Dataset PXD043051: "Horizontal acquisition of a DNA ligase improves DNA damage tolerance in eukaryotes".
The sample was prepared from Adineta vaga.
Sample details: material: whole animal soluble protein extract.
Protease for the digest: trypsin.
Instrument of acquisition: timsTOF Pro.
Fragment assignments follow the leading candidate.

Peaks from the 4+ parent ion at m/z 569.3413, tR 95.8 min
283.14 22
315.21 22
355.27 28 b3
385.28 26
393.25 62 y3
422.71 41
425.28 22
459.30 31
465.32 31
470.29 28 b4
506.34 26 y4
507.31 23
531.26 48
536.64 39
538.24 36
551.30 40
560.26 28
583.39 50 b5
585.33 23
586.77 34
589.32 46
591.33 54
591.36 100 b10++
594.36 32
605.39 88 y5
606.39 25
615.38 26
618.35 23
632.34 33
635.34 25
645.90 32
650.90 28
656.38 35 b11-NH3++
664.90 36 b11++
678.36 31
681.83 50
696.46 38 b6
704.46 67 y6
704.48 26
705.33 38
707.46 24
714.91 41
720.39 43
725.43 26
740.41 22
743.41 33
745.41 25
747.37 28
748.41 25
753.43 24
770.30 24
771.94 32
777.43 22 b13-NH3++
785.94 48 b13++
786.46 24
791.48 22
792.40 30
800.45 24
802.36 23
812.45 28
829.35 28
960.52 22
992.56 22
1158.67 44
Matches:
1. KLIDLLDKLEFNQVVIFVK (99%)
PTMs: none
Chemical formula: C109H180N24O28
Precursor error: -1.7 ppm
Intensity explained: 29%
Cleavages seen: 10 of 18
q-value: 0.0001